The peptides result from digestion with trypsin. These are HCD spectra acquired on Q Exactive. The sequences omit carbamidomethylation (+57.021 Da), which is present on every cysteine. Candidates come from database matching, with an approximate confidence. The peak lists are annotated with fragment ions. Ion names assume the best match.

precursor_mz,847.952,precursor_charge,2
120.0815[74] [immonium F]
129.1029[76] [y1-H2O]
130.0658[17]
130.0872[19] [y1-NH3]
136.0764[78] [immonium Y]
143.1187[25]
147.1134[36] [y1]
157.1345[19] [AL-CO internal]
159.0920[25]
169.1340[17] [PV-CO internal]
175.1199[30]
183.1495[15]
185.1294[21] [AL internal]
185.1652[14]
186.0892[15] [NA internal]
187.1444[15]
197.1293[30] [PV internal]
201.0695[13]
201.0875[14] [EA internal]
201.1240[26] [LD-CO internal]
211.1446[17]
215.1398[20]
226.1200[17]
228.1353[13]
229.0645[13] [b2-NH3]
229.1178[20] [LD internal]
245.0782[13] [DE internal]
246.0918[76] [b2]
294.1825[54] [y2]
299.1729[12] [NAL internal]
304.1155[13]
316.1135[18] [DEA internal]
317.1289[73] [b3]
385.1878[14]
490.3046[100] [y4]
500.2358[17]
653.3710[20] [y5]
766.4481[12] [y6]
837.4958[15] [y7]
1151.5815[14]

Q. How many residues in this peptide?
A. Number of residues: 15.

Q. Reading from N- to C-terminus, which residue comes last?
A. K, that is, lysine.

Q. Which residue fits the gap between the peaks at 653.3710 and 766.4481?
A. Observed 113.0771, residue mass 113.0841, matched to leucine or isoleucine (L/I).

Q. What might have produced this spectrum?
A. MNALDEALALYPVFK
Confidence: 99%

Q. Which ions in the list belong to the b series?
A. b2 and b3.